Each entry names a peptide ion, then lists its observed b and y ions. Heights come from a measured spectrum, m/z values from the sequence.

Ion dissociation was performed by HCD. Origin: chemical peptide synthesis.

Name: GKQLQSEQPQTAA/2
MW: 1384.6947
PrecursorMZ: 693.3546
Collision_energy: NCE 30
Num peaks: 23
161.092 16 y(2)
186.124 16 b(2)
262.140 23 y(3)
314.182 12 b(3)
390.198 4 y(4)
427.266 22 b(4)
450.233 6 b(8)^2+
487.251 100 y(5)
498.759 5 b(9)^2+
555.325 36 b(5)
562.788 9 b(10)^2+
613.312 25 b(11)^2+
615.310 8 y(6)
642.357 10 b(6)
648.831 8 b(12)^2+
744.352 1 y(7)
771.400 20 b(7)
831.384 2 y(8)
899.458 90 b(8)
959.443 2 y(9)
996.511 4 b(9)
1124.569 23 b(10)
1225.617 5 b(11)

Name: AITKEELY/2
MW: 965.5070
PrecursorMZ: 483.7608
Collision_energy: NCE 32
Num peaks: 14
182.081 100 y(1)
185.128 24 b(2)
286.176 4 b(3)
295.165 11 y(2)
341.176 8 y(5)^2+
414.271 2 b(4)
424.208 2 y(3)
543.314 9 b(5)
553.250 2 y(4)
672.356 41 b(6)
681.345 11 y(5)
782.393 54 y(6)
785.440 15 b(7)
895.477 1 y(7)

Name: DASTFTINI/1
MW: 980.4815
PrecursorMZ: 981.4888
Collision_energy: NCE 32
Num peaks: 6
187.071 65 b(2)
246.145 100 y(2)
274.103 33 b(3)
375.151 50 b(4)
522.219 35 b(5)
623.267 89 b(6)